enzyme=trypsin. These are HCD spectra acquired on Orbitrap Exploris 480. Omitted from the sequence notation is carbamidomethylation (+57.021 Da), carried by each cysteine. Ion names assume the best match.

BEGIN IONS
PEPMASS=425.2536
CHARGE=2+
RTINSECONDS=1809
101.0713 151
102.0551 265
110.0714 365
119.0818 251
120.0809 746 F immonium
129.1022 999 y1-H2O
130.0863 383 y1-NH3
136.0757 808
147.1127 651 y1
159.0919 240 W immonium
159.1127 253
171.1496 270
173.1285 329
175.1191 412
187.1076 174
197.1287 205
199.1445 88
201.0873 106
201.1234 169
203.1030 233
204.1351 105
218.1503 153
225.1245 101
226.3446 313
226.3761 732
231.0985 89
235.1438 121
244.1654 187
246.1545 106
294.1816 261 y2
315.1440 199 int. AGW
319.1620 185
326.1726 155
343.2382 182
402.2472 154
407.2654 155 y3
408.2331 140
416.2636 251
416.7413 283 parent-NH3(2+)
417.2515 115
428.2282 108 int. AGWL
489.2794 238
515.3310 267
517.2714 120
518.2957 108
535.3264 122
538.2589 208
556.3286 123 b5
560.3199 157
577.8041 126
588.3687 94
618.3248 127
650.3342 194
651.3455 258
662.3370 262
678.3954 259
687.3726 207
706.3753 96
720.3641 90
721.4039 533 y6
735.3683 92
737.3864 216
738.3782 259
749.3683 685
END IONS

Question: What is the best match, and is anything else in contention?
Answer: KAGWLFK
Match probability: 0.95
Runners-up: none found

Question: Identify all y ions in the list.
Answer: y1, y2, y3 and y6.

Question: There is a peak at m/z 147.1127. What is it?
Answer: Peak m/z 147.1127 -> y1: the last residue (K), charge 1+.

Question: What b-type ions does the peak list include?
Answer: b5.